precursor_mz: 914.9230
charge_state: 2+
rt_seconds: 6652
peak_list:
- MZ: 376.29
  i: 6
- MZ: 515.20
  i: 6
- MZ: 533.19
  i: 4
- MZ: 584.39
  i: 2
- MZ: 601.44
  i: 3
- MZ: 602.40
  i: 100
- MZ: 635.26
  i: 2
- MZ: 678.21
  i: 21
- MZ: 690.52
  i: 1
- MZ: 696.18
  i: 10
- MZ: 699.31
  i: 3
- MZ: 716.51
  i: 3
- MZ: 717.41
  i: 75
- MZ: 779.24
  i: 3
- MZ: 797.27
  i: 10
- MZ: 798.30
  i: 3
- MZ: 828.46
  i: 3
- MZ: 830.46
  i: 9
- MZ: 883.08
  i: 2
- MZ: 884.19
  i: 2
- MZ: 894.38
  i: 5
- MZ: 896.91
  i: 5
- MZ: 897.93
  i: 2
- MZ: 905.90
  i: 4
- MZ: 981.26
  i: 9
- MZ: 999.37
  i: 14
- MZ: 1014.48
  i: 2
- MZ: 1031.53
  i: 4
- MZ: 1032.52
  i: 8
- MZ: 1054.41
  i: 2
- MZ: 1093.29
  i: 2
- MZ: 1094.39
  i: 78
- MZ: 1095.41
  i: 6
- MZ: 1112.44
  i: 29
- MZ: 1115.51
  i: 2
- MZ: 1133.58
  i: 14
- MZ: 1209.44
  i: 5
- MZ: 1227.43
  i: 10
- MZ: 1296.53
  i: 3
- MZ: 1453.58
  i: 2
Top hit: (ac)-MEETYTDSLDPEK(tmt), probability 99%
Monoisotopic mass: 1827.8287 Da | Matched intensity: 92% | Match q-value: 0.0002 | Source protein: Gametocyte-specific factor 1 (GTSF1, Q8WW33) | Position in protein: 1-13 | Protein's organism: Homo sapiens | Observed mass: 1827.831 Da | Order not fixed by the main ion series: E2-T4, D7-S8, P11-E12
Fragment assignments: 602.40 is y(3); 1094.39 is b(9)-H2O; 717.41 is y(4); 1112.44 is b(9); 678.21 is b(5)-H2O; 999.37 is b(8); 1133.58 is y(8); 1227.43 is b(10); 797.27 is b(6); 696.18 is b(5); 981.26 is b(8)-H2O; 830.46 is y(5); 1032.52 is y(7); 376.29 is y(1); 515.20 is b(4)-H2O; 894.38 is b(7)-H2O; 1209.44 is b(10)-H2O; 905.90 is precursor-H2O(2+); 533.19 is b(4); 779.24 is b(6)-H2O; 798.30 is b(6)+i; 828.46 is y(12)(2+); 584.39 is y(3)-H2O; 1115.51 is y(8)-H2O; 1453.58 is b(12); 1014.48 is y(7)-H2O

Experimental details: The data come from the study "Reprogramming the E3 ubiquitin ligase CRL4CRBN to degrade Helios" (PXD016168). Origin (species): Homo sapiens. Sample conditions: run type: fraction series; strain: Jurkat; material: cells; health: T-cell acute lymphoblastic leukemia cell line; time: 4 hours; tmt channels: vehicle (DMSO) x3, ALV1 1 µM, ALV2 1 µM; fraction: 1. Digest: trypsin. Instrument: Orbitrap Fusion Lumos; fragmentation: CID. Expect fragment mass errors of up to 0.5 m/z.